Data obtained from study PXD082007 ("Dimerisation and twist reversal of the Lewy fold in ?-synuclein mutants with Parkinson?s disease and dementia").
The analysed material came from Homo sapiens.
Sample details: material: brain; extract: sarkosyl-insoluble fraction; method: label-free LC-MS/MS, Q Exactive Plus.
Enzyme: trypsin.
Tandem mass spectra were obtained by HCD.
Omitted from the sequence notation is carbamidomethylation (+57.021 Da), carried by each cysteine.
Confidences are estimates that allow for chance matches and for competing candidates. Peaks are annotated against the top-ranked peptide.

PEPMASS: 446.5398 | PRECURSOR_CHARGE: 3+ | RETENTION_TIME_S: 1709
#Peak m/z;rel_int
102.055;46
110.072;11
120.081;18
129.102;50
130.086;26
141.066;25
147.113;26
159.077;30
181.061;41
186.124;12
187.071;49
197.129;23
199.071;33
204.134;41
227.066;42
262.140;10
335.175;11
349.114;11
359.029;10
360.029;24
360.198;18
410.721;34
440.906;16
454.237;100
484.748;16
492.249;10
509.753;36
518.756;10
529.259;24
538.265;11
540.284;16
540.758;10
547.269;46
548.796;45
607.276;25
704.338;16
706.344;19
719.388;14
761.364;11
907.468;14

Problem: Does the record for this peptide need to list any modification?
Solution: No.

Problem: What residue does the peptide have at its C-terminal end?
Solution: That is lysine (K).

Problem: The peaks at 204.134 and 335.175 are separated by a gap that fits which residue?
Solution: The residue mass of methionine (M) is 131.040, which matches the gap of 131.041.

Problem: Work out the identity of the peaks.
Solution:
m/z 147.113: y1
m/z 204.134: y2
m/z 335.175: y3
m/z 719.388: y6
m/z 360.198: y6 2+
m/z 410.721: y7 2+
m/z 907.468: y8
m/z 454.237: y8 2+
m/z 518.756: y9 2+
m/z 547.269: y10 2+
m/z 129.102: y1-H2O
m/z 130.086: y1-NH3
m/z 186.124: y2-H2O
m/z 509.753: y9-H2O 2+
m/z 538.265: y10-H2O 2+
m/z 227.066: b2-H2O
m/z 102.055: a1
m/z 159.077: int GE-CO
m/z 187.071: int GE

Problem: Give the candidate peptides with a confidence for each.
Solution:
1. EDGESTDRLMGK [0.99]